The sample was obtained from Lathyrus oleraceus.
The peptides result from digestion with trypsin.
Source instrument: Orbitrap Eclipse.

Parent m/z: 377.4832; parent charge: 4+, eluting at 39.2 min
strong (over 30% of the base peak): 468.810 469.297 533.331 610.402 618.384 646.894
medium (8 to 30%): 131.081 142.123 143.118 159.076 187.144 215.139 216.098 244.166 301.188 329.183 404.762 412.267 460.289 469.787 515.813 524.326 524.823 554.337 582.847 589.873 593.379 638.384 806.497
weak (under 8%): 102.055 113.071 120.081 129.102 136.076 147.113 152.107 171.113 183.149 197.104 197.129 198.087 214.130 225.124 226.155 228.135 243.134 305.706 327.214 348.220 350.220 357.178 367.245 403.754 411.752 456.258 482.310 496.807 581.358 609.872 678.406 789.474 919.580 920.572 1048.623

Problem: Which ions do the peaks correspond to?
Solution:
y1 147.113
y2 244.166
y5 610.402
y5^2 305.706
y7^2 412.267
y8^2 468.810
y9^2 533.331
y10^2 589.873
y11^2 618.384
y12^2 646.894
b2 215.139
b4 329.183
y1-H2O 129.102
y2-H2O 226.155
y5-NH3 593.379
y7-NH3 806.497
y7-NH3^2 403.754
y8-NH3 919.580
y9-NH3 1048.623
y9-H2O^2 524.326
y9-NH3^2 524.823
y10-NH3^2 581.358
y11-NH3^2 609.872
y12-NH3^2 638.384
b2-H2O 197.129
a2 187.144
a4 301.188
TG-CO internal 131.081
GI-CO internal 143.118
TG internal 159.076
GI internal 171.113
TGG-H2O internal 198.087
GR internal 214.130
TGG internal 216.098
IE-H2O internal 225.124
GGI internal 228.135
IE internal 243.134
LGR internal 327.214
GGIE internal 357.178
RPI internal 367.245
ELGR internal 456.258
imm(E) 102.055

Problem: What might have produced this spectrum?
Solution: ITGGIELGRPIRPK
Chance of being right: 99%

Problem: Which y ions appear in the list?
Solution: y1, y2, y5, y7, y8, y9, y10, y11 and y12.